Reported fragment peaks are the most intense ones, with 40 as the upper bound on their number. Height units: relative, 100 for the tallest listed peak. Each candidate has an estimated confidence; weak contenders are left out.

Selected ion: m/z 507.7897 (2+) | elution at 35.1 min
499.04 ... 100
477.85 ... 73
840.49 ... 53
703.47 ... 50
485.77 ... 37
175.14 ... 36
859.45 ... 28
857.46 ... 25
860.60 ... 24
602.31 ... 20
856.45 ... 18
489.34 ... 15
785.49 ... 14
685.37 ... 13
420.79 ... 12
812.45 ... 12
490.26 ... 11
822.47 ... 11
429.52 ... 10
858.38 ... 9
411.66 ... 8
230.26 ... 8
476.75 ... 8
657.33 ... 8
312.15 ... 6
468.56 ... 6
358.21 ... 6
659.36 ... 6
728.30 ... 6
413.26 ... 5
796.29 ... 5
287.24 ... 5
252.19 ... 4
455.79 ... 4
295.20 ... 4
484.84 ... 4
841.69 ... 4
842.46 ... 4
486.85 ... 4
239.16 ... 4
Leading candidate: [TMT6plex]-GAMITHR
Match probability: 0.50
Alternatives: [TMT6plex]-GAMLTHR 0.50
Precursor neutral mass: 1013.565 Da
Peak identities (best match):
499.04 ... 100 p-H2O(2+)
477.85 ... 73 n/a
840.49 ... 53 b6
703.47 ... 50 b5
485.77 ... 37 n/a
175.14 ... 36 y1
859.45 ... 28 n/a
857.46 ... 25 n/a
860.60 ... 24 n/a
602.31 ... 20 b4
856.45 ... 18 n/a
489.34 ... 15 b3
785.49 ... 14 n/a
685.37 ... 13 b5-H2O
420.79 ... 12 b6(2+)
812.45 ... 12 a6
490.26 ... 11 n/a
822.47 ... 11 b6-H2O
429.52 ... 10 n/a
858.38 ... 9 n/a
411.66 ... 8 n/a
230.26 ... 8 n/a
476.75 ... 8 n/a
657.33 ... 8 y5
312.15 ... 6 y2
468.56 ... 6 n/a
358.21 ... 6 b2
659.36 ... 6 n/a
728.30 ... 6 y6
413.26 ... 5 y3
796.29 ... 5 n/a
287.24 ... 5 b1
252.19 ... 4 n/a
455.79 ... 4 n/a
295.20 ... 4 y2-NH3
484.84 ... 4 n/a
841.69 ... 4 n/a
842.46 ... 4 n/a
486.85 ... 4 n/a
239.16 ... 4 n/a

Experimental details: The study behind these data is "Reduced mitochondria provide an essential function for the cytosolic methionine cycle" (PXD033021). Sampled organism(s): Paratrimastix pyriformis. Recorded for this sample: material: cells; tmt channels: differential centrifugation subcellular fractions (LOPIT). The digesting enzyme was trypsin. Mass spectrometer Orbitrap Fusion, fragmentation CID. Expect fragment mass errors of up to 0.5 m/z.